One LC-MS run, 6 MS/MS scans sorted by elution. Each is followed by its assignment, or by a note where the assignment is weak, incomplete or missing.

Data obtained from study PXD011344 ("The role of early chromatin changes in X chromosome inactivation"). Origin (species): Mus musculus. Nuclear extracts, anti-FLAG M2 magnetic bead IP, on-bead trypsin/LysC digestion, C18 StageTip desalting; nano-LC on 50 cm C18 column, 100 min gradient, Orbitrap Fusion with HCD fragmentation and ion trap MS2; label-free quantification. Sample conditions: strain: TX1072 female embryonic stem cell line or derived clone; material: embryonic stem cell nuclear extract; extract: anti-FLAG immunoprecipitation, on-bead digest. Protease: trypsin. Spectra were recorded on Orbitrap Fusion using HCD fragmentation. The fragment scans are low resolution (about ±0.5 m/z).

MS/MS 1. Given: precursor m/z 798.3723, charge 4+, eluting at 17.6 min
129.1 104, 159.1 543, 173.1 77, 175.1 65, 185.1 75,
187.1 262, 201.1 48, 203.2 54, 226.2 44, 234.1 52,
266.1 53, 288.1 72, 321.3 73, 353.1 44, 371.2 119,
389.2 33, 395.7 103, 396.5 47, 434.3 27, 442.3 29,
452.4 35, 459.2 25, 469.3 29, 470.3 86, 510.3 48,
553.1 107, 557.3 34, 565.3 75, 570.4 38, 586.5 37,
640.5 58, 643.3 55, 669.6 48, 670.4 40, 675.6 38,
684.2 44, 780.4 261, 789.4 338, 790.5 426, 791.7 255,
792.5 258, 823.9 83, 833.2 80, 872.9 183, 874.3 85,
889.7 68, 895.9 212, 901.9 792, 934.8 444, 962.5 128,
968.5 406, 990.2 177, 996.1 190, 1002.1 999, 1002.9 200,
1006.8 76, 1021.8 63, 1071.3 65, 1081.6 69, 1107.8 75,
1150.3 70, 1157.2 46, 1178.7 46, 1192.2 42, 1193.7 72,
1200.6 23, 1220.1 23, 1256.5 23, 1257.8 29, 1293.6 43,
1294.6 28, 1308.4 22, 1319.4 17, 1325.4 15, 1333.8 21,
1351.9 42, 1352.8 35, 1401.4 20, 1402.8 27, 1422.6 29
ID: SVTTVSTQSHNQSSVSHEDTDTAPQMLSSK picked at isotope +1 (98%)
Matched intensity: 61%
Measured neutral mass: 3189.460 Da (M+1 peak)
Peak assignments: 234.1: y(2) +SK, 321.3: y(3) +S, 434.3: y(4) +L, 565.3: y(5) +M, 790.5: y(7) +PQ, 395.7: y(7)^2, 962.5: y(9) +TA, 1178.7: y(11) +TD, 1293.6: y(12) +D, 1422.6: y(13) +E, 780.4: y(14)^2 +H, 823.9: y(15)^2 +S, 1081.6: y(20)^2, 1150.3: y(21)^2 +H, 1193.7: y(22)^2 +S, 1257.8: y(23)^2 +Q, 1308.4: y(24)^2 +T, 1351.9: y(25)^2 +S, 901.9: y(25)^3, 1401.4: y(26)^2 +V, 934.8: y(26)^3, 968.5: y(27)^3 +T, 1002.1: y(28)^3 +T, 187.1: b(2) +SV, 288.1: b(3) +T, 389.2: b(4) +T, 1200.6: b(23)^2, 129.1: y(1)-H2O, 371.2: b(4)-H2O, 470.3: b(5)-H2O, 557.3: b(6)-H2O, 874.3: b(9)-NH3, 159.1: a(2), 1294.6: y(12) M+1

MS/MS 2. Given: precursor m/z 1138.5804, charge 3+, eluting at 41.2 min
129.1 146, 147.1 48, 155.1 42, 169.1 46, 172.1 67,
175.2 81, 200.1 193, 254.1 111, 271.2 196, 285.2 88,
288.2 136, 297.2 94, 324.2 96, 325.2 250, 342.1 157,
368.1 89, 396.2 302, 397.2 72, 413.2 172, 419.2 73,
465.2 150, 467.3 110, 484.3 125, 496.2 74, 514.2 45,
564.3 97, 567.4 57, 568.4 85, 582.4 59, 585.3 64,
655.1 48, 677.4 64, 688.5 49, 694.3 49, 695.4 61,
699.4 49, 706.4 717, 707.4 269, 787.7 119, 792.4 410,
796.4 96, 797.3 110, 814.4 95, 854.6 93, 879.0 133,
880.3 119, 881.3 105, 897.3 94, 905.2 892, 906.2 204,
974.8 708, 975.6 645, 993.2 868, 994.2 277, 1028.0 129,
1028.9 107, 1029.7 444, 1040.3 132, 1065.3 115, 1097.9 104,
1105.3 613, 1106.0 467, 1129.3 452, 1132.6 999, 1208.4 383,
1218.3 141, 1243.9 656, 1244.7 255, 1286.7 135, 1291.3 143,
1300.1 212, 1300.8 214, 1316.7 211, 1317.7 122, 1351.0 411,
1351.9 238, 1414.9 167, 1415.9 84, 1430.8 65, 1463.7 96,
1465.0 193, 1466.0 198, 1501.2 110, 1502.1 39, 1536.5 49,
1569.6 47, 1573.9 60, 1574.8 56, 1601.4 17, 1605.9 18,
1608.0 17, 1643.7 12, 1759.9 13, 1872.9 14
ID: QAAAAATQTIAASQNAAISNKNPSAQQQLVQSCK picked at isotope +1 (80%) / QAAAAATQTIAASQN(deam)AAISNKNPSAQQQLVQSCK (15%)
Measured neutral mass: 3412.719 Da (M+1 peak)
Peak assignments, taking the likeliest candidate: 147.1: y(1) +K, 169.1: y(3)^2 +SC, 465.2: y(4) +Q, 564.3: y(5) +V, 677.4: y(6) +L, 1132.6: y(10), 1316.7: y(12) +PS, 1430.8: y(13) +N, 1759.9: y(16) +SNK, 1872.9: y(17) +I, 1065.3: y(20)^2 +NAA, 1129.3: y(21)^2 +Q, 1208.4: y(23)^2 +AS, 1243.9: y(24)^2 +A, 1300.1: y(25)^2 +I, 1351.0: y(26)^2 +T, 1414.9: y(27)^2 +Q, 1501.2: y(29)^2 +AT, 1536.5: y(30)^2 +A, 200.1: b(2) +QA, 271.2: b(3) +A, 342.1: b(4) +A, 413.2: b(5) +A, 484.3: b(6) +A, 585.3: b(7) +T, 814.4: b(9) +QT, 1097.9: b(23)^2, 129.1: y(1)-H2O, 1291.3: y(25)-H2O^2, 254.1: b(3)-NH3, 324.2: b(4)-H2O, 325.2: b(4)-NH3, 396.2: b(5)-NH3, 568.4: b(7)-NH3, 695.4: b(8)-H2O, 796.4: b(9)-H2O, 797.3: b(9)-NH3, 1040.3: b(22)-H2O^2, 172.1: a(2), 467.3: b(6)-NH3 or y(8)^2, 397.2: b(5)-NH3 M+1, 1317.7: y(12) M+1

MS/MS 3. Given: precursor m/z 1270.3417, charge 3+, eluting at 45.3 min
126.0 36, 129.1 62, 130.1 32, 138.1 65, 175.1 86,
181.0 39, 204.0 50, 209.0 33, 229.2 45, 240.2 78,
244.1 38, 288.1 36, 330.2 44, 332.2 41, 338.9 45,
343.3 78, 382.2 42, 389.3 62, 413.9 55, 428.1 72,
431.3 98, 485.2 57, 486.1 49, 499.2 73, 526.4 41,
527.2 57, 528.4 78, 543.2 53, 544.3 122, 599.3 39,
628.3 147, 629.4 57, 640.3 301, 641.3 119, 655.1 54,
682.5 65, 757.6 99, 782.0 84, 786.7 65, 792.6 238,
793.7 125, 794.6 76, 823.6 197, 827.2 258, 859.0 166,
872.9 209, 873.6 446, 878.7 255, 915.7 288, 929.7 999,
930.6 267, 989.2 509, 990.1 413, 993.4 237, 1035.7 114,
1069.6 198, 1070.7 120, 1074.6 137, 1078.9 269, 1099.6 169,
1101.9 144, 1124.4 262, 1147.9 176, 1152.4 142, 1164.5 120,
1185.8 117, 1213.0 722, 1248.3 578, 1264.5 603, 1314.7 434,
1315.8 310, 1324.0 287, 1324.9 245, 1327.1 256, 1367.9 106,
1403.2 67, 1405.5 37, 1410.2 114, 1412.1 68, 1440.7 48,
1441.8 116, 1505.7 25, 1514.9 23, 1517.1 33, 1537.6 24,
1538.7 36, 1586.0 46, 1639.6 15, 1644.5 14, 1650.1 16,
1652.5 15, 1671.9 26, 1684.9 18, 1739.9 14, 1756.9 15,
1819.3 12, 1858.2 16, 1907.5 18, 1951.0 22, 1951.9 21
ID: GDGLVAPRPGSVAHPPHVIPN(deam)SPPSTPVPHSLPPSPSR (35%) / GDGLVAPRPGSVAHPPHVIPNSPPSTPVPHSLPPSPSR picked at isotope +1 (35%) / none of these (30%)
Measured neutral mass: 3808.003 Da
Peak assignments, taking the likeliest candidate: 175.1: y(1) +R, 543.2: y(5), 640.3: y(6) +P, 1074.6: y(10), 827.2: y(16)^2, 1739.9: y(17) +S, 1248.3: y(24)^2, 1099.6: y(32)^3, 1213.0: y(36)^3, 343.3: b(4), 1314.7: b(14), 823.6: b(17)^2 +PPH, 872.9: b(18)^2 +V, 1858.2: b(19) +I, 929.7: b(19)^2, 1035.7: b(21)^2 +PN(deam), 1078.9: b(22)^2 +S, 244.1: y(2)-H2O, 428.1: y(4)-H2O, 526.4: y(5)-NH3, 1440.7: y(14)-H2O, 1441.8: y(14)-NH3, 1538.7: y(15)-NH3, 485.2: a(6), 1264.5: prec-H2O^3, 641.3: y(6) M+1, 1315.8: b(14) M+1

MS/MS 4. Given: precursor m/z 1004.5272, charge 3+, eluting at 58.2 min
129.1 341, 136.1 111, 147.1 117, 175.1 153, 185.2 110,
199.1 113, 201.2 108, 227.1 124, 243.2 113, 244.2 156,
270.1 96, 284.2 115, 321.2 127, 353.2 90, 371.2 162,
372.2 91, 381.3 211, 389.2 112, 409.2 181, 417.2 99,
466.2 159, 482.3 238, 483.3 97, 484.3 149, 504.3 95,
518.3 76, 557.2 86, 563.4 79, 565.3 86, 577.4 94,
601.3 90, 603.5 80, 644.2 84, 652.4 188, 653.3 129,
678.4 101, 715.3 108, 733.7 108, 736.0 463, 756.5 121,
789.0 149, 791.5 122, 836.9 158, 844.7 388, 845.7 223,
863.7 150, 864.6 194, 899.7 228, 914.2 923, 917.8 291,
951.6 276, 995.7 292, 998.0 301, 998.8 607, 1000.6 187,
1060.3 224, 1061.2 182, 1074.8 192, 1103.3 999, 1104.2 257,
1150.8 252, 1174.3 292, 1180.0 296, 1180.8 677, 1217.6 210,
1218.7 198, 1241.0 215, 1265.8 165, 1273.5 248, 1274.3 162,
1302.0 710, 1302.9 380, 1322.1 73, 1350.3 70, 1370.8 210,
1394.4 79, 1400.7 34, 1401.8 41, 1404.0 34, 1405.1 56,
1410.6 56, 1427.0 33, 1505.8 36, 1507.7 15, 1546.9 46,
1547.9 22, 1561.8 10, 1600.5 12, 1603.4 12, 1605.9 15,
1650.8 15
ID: ASLHGGEPTTIIRQDLGSPEGIALDHLGR picked at isotope +1 (25%) / ASLHGGEPTTIIRQ(deam)DLGSPEGIALDHLGR (10%) / none of these (65%)
Measured neutral mass: 3010.560 Da (M+1 peak)
Peak assignments, taking the likeliest candidate: 175.1: y(1) +R, 482.3: y(4) +HLG, 1273.5: y(24)^2, 1302.0: y(25)^2 +G, 914.2: y(26)^3 +H, 1427.0: y(27)^2 +L, 409.2: b(4), 466.2: b(5) +G, 652.4: b(7) +GE, 789.0: b(15)^2, 244.2: a(3), 381.3: a(4), 917.8: y(17)^2 or b(18)^2, 951.6: y(9) or b(10), 483.3: y(4) M+1

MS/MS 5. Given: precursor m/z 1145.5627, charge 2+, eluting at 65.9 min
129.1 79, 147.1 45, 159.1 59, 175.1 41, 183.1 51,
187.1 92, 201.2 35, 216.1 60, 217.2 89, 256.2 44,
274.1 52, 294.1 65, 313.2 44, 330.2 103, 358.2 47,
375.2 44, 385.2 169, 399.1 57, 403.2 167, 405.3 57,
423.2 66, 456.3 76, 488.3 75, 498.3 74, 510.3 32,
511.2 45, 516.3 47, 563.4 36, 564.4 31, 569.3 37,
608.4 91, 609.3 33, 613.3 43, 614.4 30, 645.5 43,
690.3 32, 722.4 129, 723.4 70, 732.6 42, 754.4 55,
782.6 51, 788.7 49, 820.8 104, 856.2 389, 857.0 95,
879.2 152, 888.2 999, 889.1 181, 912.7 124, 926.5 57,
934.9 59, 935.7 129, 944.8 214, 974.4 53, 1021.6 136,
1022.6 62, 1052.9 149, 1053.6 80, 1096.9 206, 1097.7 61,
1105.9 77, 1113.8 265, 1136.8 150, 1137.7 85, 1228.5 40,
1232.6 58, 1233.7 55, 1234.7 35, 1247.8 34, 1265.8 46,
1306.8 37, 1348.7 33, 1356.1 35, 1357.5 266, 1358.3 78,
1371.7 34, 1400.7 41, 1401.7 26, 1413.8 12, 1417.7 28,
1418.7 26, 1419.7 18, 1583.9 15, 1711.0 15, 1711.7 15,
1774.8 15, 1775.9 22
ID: SVSELPIM(diox)HQDWLNGKEFK (90%)
Matched intensity: 47%
Measured neutral mass: 2289.111 Da
Peak assignments: 147.1: y(1) +K, 294.1: y(2) +F, 423.2: y(3) +E, 608.4: y(5) +GK, 722.4: y(6) +N, 1021.6: y(8) +WL, 1774.8: y(14), 888.2: y(14)^2, 944.8: y(15)^2 +L, 1052.9: y(17)^2 +SE, 187.1: b(2) +SV, 274.1: b(3) +S, 403.2: b(4) +E, 516.3: b(5) +L, 613.3: b(6) +P, 129.1: y(1)-H2O, 405.3: y(3)-H2O, 879.2: y(14)-H2O^2, 935.7: y(15)-H2O^2, 256.2: b(3)-H2O, 385.2: b(4)-H2O, 498.3: b(5)-H2O, 375.2: a(4), 488.3: a(5), 1136.8: prec-H2O^2, 609.3: y(5) M+1, 723.4: y(6) M+1, 1022.6: y(8) M+1

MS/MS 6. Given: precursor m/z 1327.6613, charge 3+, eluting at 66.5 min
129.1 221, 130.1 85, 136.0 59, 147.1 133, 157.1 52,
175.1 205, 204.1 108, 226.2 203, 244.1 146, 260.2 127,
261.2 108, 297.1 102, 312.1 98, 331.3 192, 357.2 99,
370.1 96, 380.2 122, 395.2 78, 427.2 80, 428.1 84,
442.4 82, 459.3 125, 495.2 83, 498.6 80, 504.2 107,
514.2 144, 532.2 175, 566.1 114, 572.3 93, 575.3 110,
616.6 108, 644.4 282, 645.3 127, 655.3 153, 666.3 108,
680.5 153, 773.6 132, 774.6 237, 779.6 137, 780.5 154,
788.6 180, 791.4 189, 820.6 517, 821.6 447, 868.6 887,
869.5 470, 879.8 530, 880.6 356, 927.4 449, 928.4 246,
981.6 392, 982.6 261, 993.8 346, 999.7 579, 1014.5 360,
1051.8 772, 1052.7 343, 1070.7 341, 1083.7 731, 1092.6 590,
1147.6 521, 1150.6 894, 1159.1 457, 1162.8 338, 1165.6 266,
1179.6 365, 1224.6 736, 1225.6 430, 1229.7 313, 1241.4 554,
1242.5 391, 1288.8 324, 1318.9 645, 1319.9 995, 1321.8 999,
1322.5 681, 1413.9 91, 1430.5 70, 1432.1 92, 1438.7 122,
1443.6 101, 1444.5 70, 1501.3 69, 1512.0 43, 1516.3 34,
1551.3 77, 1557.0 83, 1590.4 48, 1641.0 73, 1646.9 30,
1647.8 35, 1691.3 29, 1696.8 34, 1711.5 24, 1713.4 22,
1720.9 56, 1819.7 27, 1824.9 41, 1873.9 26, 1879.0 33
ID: RQETEGPEPAEPQATEQPQ(deam)MVSAEAGHLLPAAAVQAIK (35%) / RQETEGPEPAEPQATEQPQMVSAEAGHLLPAAAVQAIK picked at isotope +1 (25%) / RQETEGPEPAEPQATEQ(deam)PQMVSAEAGHLLPAAAVQAIK (15%) / RQETEGPEPAEPQ(deam)ATEQPQMVSAEAGHLLPAAAVQAIK (10%)
Measured neutral mass: 3979.962 Da
Peak assignments, taking the likeliest candidate: 147.1: y(1) +K, 260.2: y(2) +I, 331.3: y(3) +A, 459.3: y(4) +Q, 868.6: y(9), 981.6: y(10) +L, 616.6: y(12)^2 +HL, 1288.8: y(13) +G, 680.5: y(14)^2 +A, 1646.9: y(17) +SAE, 1051.8: y(21)^2, 1641.0: y(32)^2, 644.4: b(5), 927.4: b(8) +GPE, 1224.6: b(11) +PAE, 1879.0: b(17), 1557.0: b(29)^2, 1241.4: b(36)^3, 1159.1: b(21)-H2O^2, 129.1: y(1)-H2O or a(1), 780.5: y(16)^2 or b(7)-H2O, 645.3: b(5) M+1, 869.5: y(9) M+1, 928.4: b(8) M+1, 982.6: y(10) M+1, 1225.6: b(11) M+1, 1647.8: y(17) M+1